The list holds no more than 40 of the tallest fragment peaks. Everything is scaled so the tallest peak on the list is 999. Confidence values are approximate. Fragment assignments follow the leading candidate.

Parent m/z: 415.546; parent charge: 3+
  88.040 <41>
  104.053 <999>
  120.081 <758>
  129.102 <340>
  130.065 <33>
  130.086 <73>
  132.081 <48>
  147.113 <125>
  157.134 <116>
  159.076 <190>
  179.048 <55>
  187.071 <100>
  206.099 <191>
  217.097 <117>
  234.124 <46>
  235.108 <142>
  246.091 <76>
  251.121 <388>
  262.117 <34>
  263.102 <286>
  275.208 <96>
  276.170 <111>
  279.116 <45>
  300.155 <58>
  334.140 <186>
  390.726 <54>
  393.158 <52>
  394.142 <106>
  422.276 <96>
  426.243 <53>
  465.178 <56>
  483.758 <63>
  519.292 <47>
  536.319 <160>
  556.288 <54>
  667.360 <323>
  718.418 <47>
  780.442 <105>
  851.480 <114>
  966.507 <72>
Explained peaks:
- 147.113: y1
- 275.208: y2
- 422.276: y3
- 536.319: y4
- 667.360: y5
- 780.442: y6
- 390.726: y6^2
- 851.480: y7
- 426.243: y7^2
- 966.507: y8
- 483.758: y8^2
- 279.116: b2
- 394.142: b3
- 465.178: b4
- 129.102: y1-18
- 130.086: y1-17
- 519.292: y4-17
- 251.121: a2
- 159.076: DA-28 internal
- 187.071: DA internal
- 234.124: NF-28 internal
- 235.108: FD-28 internal
- 246.091: MN internal
- 262.117: NF internal
- 263.102: FD internal
- 276.170: FK internal
- 300.155: DAI internal
- 334.140: FDA internal
- 393.158: MNF internal
- 88.040: Imm-D
- 104.053: Imm-M
- 120.081: Imm-F
Candidate: MFDAIMNFKK (near certain, 99%)
Mods: none; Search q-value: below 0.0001; Protein match: Tr-type G domain-containing protein (NEMVEDRAFT_v1g162182, A7RSB9); Precursor neutral mass: 1243.616 Da; Residues the ladder does not order: M1-F2

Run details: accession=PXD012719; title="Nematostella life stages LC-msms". The sample derives from Nematostella vectensis. The digesting enzyme was trypsin. Fragment spectra were generated by HCD and measured on Q Exactive.